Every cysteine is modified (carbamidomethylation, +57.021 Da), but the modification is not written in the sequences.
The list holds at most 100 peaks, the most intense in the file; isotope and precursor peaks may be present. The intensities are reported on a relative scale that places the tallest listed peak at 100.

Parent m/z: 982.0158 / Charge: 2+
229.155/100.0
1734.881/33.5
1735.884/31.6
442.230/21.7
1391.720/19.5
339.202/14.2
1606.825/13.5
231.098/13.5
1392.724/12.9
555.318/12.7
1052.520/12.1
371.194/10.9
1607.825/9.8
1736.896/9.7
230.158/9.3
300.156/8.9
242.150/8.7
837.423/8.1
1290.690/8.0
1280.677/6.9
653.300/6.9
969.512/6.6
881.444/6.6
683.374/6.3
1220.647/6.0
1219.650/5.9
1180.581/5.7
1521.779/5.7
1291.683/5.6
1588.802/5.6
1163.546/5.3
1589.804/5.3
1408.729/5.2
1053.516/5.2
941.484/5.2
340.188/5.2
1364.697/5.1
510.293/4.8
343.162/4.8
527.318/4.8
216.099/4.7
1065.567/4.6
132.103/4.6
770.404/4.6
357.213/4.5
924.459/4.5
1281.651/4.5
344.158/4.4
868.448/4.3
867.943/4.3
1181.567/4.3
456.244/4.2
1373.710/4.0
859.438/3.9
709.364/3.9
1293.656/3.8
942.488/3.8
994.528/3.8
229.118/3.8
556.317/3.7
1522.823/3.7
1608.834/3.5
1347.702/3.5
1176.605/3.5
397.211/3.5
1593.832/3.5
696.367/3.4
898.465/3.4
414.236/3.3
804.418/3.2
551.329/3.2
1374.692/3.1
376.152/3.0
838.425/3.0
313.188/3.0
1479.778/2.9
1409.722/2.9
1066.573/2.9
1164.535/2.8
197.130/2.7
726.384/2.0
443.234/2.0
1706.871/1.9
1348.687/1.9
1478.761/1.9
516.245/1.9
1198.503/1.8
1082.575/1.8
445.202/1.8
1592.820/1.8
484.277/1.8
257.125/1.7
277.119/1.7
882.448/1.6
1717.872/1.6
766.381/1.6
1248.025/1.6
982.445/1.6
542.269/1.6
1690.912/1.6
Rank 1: AAVEALQSQALHATSQQPL
Match confidence: 99%
Other possibilities: nothing close
Modifications: none; Molecular formula: C84H139N25O29; Theoretical neutral mass: 1962.0171 Da; Error: -0.0 ppm; Source protein: Septin-8 (SEPTIN8, Q92599); Protein's organism: Homo sapiens; Residues the ladder does not order: A1-V3
Peak annotations: 132.103: y1, 216.099: QS internal, 229.118: VE internal, 229.155: y2, 230.158: y2 13C, 242.150: b3, 257.125: QQ internal, 300.156: AVE internal, 313.188: ALQ internal, 339.202: y3-H2O, 340.188: y3-NH3, 344.158: QSQ internal, 357.213: y3, 371.194: b4, 414.236: a5, 442.230: b5, 443.234: b5 13C, 445.202: TSQQ internal, 527.318: a6, 555.318: b6, 556.317: b6 13C, 683.374: b7, 696.367: b14++, 726.384: y7-H2O, 770.404: b8, 859.438: b17-NH3++, 867.943: b17++, 868.448: b17++ 13C, 881.444: y8, 882.448: y8 13C, 898.465: b9, 969.512: b10, 994.528: y9, 1065.567: y10, 1066.573: y10 13C, 1082.575: b11, 1176.605: y11-NH3, 1219.650: b12, 1220.647: b12 13C, 1280.677: y12, 1290.690: b13, 1291.683: b13 13C, 1373.710: b14-H2O, 1374.692: b14-NH3, 1391.720: b14, 1392.724: b14 13C, 1408.729: y13, 1409.722: y13 13C, 1478.761: b15, 1521.779: y14, 1588.802: b16-H2O, 1589.804: b16-H2O 13C, 1592.820: y15, 1606.825: b16, 1607.825: b16 13C, 1608.834: b16 13C2, 1717.872: b17-NH3, 1734.881: b17, 1735.884: b17 13C, 1736.896: b17 13C2

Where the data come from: Taxon: Homo sapiens. The data were collected using HCD fragmentation.